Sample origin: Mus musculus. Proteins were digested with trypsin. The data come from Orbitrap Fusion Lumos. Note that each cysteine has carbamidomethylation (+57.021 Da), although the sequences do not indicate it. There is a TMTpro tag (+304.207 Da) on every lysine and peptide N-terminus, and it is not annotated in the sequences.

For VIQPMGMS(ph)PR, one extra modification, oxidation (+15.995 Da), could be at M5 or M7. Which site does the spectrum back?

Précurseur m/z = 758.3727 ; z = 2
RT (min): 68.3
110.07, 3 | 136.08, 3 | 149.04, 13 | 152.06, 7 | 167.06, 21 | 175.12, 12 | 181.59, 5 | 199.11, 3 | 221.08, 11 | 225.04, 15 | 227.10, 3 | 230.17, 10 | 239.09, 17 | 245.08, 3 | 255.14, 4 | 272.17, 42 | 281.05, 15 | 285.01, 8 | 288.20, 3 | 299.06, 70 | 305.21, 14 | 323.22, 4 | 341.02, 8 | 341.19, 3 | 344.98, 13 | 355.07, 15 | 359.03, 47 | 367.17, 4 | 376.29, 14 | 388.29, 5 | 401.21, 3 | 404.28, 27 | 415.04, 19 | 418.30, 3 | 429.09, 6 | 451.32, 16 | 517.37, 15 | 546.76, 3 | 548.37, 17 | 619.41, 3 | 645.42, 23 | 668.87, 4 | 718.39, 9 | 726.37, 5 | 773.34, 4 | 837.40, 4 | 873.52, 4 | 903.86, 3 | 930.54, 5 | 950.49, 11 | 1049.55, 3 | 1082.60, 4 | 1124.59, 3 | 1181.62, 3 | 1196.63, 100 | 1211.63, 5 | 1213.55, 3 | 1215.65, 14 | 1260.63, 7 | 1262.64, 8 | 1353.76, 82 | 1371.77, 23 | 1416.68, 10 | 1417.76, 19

Take b5 at 873.52 and b6 at 930.54: this evidence fits M7 and not M5. It is on M7, making the peptide VIQPMGM(ox)S(ph)PR.

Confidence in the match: 99%
Annotation:
- y2, 272.17
- b1, 404.28
- b3, 645.42
- b2, 517.37
- a1, 376.29
- cleaved tag, 305.21
- y1, 175.12
- b6, 930.54
- prec-CH4SO++, 726.37
- y7-H3PO4, 773.34
- b5, 873.52
- y2-NH3, 255.14
- y3-H3PO4, 341.19